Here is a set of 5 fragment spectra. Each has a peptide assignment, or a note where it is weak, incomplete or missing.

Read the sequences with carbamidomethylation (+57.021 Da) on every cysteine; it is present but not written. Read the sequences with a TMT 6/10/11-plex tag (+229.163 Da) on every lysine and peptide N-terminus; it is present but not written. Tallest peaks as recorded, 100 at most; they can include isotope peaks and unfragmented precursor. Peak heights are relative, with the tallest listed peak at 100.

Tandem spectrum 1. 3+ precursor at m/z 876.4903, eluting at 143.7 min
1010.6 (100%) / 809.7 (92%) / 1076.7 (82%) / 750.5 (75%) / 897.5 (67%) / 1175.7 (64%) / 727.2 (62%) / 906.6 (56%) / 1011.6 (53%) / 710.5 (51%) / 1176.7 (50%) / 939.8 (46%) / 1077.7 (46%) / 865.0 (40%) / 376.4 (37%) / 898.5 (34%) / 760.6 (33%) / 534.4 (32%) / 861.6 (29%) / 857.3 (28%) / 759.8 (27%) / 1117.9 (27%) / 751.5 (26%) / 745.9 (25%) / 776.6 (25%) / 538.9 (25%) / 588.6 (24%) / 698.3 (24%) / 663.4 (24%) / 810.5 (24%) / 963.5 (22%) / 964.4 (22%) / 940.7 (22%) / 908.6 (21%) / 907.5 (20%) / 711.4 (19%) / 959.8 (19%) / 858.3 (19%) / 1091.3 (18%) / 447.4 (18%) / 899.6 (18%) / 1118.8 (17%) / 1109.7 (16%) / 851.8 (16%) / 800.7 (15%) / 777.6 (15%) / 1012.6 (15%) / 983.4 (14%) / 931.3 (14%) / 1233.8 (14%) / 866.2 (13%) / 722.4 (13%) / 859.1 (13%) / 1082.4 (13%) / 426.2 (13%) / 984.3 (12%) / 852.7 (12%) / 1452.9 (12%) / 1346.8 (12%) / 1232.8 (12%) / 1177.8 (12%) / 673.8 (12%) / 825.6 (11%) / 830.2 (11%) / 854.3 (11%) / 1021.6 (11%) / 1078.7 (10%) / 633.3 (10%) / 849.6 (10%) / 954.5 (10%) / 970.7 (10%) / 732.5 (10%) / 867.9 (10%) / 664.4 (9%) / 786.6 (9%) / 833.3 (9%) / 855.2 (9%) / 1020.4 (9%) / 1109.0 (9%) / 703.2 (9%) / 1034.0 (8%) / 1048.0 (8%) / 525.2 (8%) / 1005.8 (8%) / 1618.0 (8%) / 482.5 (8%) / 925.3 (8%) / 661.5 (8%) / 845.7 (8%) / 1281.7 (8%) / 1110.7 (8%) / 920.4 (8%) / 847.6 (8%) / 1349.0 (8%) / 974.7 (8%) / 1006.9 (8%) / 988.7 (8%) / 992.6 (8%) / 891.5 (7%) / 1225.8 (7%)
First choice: IFGYPVGIVGNN[Deamidated]GVLFSESAK - 0.90
Cleavages seen: 15 of 20
Species: Homo sapiens
Observed mass: 2626.449 Da
Marked peaks: 376.4: y1; 447.4: y2; 534.4: y3; 663.4: y4; 664.4: y4 13C; 698.3: y11++; 710.5: b4; 711.4: b4 13C; 722.4: b12-H2O++; 727.2: y12++; 732.5: y5-H2O; 750.5: y5; 751.5: y5 13C; 776.6: y13++; 800.7: b14-H2O++; 809.7: b14++; 833.3: y14++; 861.6: y15++; 897.5: y6; 898.5: y6 13C; 906.6: b6; 907.5: b6 13C; 939.8: b16++; 959.8: y17++; 963.5: b7; 992.6: y7-H2O; 1010.6: y7; 1011.6: y7 13C; 1076.7: b8; 1077.7: b8 13C; 1091.3: b19++; 1109.7: y8; 1110.7: y8 13C; 1175.7: b9; 1176.7: b9 13C; 1232.8: b10; 1281.7: y10; 1346.8: b11; 1452.9: y12; 1618.0: b14

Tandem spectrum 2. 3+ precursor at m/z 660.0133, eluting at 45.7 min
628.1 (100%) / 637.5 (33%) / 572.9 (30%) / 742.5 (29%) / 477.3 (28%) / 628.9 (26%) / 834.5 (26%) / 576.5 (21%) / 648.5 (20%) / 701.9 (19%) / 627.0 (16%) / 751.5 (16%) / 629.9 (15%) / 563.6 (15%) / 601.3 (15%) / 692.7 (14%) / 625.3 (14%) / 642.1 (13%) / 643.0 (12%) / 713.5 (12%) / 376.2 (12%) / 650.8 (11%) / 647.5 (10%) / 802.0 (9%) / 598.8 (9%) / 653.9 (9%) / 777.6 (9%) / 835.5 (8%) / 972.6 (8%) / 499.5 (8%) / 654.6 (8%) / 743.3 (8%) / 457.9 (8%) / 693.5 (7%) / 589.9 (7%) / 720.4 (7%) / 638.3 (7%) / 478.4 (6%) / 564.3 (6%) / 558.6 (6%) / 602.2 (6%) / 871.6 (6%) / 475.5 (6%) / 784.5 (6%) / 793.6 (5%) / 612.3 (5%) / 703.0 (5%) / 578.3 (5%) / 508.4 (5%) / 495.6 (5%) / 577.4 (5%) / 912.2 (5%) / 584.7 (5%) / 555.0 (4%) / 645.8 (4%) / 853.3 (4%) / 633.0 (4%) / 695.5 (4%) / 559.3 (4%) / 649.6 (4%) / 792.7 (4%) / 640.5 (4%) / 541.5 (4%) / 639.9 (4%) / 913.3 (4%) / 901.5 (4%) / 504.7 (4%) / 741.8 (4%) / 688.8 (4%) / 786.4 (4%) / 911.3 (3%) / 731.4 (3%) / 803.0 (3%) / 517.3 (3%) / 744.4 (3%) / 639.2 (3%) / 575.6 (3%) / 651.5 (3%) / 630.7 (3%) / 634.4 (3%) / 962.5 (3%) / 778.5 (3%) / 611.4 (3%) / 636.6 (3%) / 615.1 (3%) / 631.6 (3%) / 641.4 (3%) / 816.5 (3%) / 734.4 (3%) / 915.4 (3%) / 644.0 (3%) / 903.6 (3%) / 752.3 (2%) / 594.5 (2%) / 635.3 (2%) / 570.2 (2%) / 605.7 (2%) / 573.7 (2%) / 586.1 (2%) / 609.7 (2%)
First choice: ASSHSSQ[Deamidated]TQGGGSVTK - 0.70; alternatively ASSHSSQTQ[Deamidated]GGGSVTK - 0.25
The site of the modification is ambiguous.
Species: Homo sapiens
Observed mass: 1977.018 Da
Marked peaks, taking the likeliest candidate: 376.2: y1; 477.3: y2; 478.4: y2 13C; 572.9: b9++; 576.5: y3; 577.4: y3 13C; 601.3: b10++; 612.3: b4; 701.9: b13++; 720.4: y5; 742.5: b14-H2O++; 751.5: b14++; 777.6: y6; 778.5: y6 13C; 786.4: b6; 802.0: b15++; 834.5: y7; 835.5: y7 13C; 915.4: b7; 962.5: y8

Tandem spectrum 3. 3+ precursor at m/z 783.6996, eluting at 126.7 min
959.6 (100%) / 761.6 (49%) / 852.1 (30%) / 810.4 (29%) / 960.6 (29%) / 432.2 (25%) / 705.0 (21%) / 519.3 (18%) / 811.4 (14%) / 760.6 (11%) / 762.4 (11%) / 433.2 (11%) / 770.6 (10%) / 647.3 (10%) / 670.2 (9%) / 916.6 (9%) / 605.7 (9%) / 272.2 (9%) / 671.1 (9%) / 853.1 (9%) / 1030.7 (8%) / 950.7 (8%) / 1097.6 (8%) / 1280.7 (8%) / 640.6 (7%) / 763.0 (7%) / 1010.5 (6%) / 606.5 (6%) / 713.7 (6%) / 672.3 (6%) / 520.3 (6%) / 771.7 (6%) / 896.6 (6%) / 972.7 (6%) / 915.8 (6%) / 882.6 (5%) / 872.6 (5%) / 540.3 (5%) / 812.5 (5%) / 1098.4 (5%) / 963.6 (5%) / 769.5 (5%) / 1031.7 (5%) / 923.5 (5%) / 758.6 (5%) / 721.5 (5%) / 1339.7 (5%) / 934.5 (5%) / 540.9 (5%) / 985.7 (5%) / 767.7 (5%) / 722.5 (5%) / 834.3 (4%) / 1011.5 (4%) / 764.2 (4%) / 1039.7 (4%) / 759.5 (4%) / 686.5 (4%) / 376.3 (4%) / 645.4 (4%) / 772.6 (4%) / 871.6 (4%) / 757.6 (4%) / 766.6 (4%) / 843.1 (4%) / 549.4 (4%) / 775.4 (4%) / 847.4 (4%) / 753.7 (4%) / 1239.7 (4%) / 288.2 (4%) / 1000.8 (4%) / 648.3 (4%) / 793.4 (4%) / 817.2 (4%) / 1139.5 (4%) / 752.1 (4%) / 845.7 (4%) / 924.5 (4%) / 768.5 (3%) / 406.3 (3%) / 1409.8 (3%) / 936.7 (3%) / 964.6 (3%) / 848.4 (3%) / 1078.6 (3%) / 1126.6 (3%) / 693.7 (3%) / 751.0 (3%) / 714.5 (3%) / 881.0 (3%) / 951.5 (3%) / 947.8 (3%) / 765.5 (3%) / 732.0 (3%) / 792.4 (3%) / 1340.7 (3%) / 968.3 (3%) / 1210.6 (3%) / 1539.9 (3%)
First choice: N[Deamidated]SNVDSSYLESLYQSCPR - 0.65; alternatively NSN[Deamidated]VDSSYLESLYQSCPR - 0.30
The site of the modification is ambiguous.
Species: Homo sapiens
Observed mass: 2348.077 Da
Marked peaks, taking the likeliest candidate: 272.2: y2; 432.2: y3 or b2; 519.3: y4; 520.3: y4 13C; 605.7: b9++; 645.4: b4; 647.3: y5; 648.3: y5 13C; 670.2: b10++; 705.0: b11-H2O++; 761.6: b12-H2O++; 770.6: b12++; 792.4: y6-H2O; 810.4: y6; 811.4: y6 13C; 847.4: b6; 852.1: b13++; 923.5: y7; 924.5: y7 13C; 934.5: b7; 950.7: b15-H2O++ or y16-H2O++; 959.6: y16++ or b15++; 1010.5: y8; 1011.5: y8 13C; 1030.7: b16-H2O++; 1097.6: b8; 1098.4: b8 13C; 1139.5: y9; 1210.6: b9; 1339.7: b10; 1340.7: b10 13C; 1539.9: b12

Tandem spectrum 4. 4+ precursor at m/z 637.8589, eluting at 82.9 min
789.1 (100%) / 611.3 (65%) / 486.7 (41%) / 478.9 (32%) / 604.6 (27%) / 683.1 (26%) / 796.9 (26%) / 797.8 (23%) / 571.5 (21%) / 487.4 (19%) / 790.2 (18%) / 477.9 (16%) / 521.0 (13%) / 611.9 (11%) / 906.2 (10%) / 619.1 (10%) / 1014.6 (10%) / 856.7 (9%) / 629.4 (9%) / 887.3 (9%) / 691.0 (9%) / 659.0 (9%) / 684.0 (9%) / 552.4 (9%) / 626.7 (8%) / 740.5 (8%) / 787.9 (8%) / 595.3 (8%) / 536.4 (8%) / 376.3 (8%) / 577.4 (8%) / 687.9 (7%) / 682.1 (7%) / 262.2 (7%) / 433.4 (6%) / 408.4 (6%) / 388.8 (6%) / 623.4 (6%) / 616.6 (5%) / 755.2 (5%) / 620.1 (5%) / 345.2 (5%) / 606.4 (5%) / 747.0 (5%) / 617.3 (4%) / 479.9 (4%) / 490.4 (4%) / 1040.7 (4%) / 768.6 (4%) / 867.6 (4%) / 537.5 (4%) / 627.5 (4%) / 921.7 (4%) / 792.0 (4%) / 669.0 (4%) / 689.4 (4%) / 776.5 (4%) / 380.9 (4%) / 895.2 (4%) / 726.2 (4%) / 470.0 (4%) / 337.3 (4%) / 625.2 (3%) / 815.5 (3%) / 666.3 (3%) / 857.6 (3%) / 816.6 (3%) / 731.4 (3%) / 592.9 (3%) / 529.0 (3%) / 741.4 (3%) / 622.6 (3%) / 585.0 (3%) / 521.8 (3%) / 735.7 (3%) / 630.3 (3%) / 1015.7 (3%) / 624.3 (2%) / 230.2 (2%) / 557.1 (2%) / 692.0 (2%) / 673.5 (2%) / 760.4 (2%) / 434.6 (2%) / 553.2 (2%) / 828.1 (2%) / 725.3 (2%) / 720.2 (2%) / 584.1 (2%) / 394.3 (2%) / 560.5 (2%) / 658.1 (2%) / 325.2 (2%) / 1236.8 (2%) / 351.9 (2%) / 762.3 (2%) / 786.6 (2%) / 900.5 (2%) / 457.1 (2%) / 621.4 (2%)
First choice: DKLPQPVQPDPVSH[Oxidation]CK - 0.35; alternatively DKLPQPVQPDP[Oxidation]VSHCK - 0.30
The site of the modification is ambiguous.
Observed mass: 2547.406 Da
Marked peaks, taking the likeliest candidate: 376.3: y1; 486.7: y6++; 521.0: b5++; 536.4: y2; 592.9: y8++; 619.1: b7++; 683.1: b8++; 689.4: y3; 776.5: y4; 789.1: b10++; 815.5: b3; 867.6: y13++; 887.3: b12++; 1040.7: b5; 1236.8: b7

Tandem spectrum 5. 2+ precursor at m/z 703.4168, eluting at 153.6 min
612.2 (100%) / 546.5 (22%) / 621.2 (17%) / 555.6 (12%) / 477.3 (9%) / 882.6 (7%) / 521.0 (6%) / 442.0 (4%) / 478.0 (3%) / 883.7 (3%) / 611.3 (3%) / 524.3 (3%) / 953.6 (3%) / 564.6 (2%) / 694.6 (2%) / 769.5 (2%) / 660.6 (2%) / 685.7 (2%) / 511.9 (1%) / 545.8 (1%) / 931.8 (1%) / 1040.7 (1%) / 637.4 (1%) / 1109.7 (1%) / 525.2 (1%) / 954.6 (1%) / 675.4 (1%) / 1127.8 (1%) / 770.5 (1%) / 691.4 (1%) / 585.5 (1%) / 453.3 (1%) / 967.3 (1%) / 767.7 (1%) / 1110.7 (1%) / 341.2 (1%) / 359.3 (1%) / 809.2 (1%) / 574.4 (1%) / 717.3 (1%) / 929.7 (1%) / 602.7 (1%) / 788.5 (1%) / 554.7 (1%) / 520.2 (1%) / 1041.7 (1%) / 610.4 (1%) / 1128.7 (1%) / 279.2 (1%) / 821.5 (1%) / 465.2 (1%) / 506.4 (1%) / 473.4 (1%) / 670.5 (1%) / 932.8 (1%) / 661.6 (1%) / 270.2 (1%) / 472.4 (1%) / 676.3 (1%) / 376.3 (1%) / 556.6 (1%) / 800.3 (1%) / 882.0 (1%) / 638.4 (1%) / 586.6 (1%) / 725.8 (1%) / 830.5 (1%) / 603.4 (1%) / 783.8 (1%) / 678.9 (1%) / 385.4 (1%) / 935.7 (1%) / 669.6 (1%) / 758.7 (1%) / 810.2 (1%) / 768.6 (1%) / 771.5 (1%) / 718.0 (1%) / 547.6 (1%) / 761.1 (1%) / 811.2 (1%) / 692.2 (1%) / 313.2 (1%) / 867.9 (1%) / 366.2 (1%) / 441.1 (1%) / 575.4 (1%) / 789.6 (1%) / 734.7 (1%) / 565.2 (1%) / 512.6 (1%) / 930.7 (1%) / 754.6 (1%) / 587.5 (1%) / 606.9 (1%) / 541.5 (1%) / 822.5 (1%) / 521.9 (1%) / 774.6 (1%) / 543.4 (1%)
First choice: NQLLAIASSLF - 0.90
Cleavages seen: 3 of 10
Species: Homo sapiens
Observed mass: 1404.819 Da
Marked peaks: 524.3: y5; 525.2: y5 13C; 694.6: precursor-H2O++; 769.5: b5; 770.5: b5 13C; 882.6: b6; 883.7: b6 13C; 953.6: b7; 954.6: b7 13C

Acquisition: Sample origin: Homo sapiens. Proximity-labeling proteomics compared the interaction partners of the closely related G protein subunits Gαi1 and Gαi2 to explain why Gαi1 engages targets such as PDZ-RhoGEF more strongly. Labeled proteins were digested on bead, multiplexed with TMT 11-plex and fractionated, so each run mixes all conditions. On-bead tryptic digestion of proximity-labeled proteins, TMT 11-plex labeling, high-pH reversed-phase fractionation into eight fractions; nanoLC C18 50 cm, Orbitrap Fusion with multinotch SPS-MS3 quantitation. Proteins were proteolysed with trypsin. These are CID spectra acquired on Orbitrap Fusion. Fragments were measured at unit resolution, so match them within 0.5 m/z.